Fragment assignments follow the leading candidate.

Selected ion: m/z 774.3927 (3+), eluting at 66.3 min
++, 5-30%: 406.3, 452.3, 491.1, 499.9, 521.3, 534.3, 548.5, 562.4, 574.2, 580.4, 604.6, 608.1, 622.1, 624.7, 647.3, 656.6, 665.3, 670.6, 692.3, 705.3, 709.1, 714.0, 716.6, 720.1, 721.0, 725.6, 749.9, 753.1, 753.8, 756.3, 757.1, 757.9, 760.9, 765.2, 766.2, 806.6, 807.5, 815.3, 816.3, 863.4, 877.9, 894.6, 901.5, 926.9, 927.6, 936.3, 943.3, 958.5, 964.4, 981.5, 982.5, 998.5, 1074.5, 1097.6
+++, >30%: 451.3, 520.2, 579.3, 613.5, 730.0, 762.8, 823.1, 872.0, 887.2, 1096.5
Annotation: 406.3 = b1 | 451.3 = y1 | 452.3 = y1 13C | 499.9 = b7-H3PO4++ | 520.2 = b2 | 521.3 = b2 13C | 548.5 = b8-H3PO4++ | 562.4 = y2-NH3 | 579.3 = y2 | 580.4 = y2 13C | 613.5 = y8++ | 622.1 = b9-H3PO4++ | 665.3 = b10-H3PO4++ | 670.6 = y9++ or b9++ | 709.1 = b11-H3PO4++ | 721.0 = y10++ | 757.9 = b11++ | 807.5 = y4 | 815.3 = b12++ | 823.1 = b13-H3PO4++ | 872.0 = b13++ | 887.2 = b14-H3PO4++ | 894.6 = y5 | 901.5 = y13++ | 926.9 = b14-H2O++ | 958.5 = y14++ | 964.4 = b6-H2O | 981.5 = y6 | 998.5 = b7-H3PO4 | 1096.5 = b7 | 1097.6 = b7 13C
Proposed sequence: [+304.2071]-TNPS[+79.9663]PTNPFSSDLQK[+304.2071] [0.98]
Molecular formula: C86[13C]14H160N21[15N]4O35P
Calculated monoisotopic mass: 2320.1597 Da
Precursor mass error: -1.5 ppm
Observed mass: 2320.156 Da

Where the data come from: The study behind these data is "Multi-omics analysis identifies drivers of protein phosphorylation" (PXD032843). Sample species: Mus musculus. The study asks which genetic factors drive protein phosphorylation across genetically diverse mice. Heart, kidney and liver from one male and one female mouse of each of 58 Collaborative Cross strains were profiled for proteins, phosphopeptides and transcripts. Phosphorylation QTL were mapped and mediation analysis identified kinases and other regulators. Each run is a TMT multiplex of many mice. Sample details: strain: Collaborative Cross strains (mixed in multiplex); material: kidney; treatment: fasted 6 hours; extract: Fe-NTA phosphopeptide enrichment; multiplexed samples: male and female mice of 58 Collaborative Cross strains plus pooled reference. Cleavage enzyme: trypsin. Precursor fragmentation: CID. Fragments were measured at unit resolution, so match them within 0.5 m/z.